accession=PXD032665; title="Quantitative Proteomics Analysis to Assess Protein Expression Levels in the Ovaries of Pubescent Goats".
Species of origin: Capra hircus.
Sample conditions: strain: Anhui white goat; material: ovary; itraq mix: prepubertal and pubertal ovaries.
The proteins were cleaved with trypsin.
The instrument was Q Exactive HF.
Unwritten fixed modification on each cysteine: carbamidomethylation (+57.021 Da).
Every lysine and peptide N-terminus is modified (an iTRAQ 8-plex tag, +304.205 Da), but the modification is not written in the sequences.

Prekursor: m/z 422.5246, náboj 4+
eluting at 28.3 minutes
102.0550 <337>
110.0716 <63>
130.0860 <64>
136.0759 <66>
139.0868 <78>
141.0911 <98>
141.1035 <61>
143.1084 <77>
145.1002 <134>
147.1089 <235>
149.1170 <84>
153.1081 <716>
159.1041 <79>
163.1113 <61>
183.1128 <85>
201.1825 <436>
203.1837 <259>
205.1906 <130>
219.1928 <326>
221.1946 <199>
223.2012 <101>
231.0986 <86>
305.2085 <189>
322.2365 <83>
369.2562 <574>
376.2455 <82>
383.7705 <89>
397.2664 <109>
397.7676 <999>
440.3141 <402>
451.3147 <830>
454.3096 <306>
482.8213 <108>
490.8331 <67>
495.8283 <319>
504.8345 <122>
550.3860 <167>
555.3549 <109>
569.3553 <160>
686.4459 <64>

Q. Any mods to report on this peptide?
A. No, none.

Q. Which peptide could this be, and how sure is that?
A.
1. KGLTEVK [99%]

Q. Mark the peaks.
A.
451.3147: y1
550.3860: y2
369.2562: b1²⁺
397.7676: b2²⁺
454.3096: b3²⁺
504.8345: b4²⁺
569.3553: b5²⁺
495.8283: b4-H2O²⁺
102.0550: imm E
305.2085: tag ion

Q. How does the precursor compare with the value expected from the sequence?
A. m/z calculated: 422.5275. Resulting error: -6.8 ppm.

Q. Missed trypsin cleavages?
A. Uncut after K1; total 1.

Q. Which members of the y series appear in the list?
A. y1 and y2.

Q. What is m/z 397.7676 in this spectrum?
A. m/z 397.7676 is due to b2²⁺, that is, the first 2 residues (KG), charge 2+.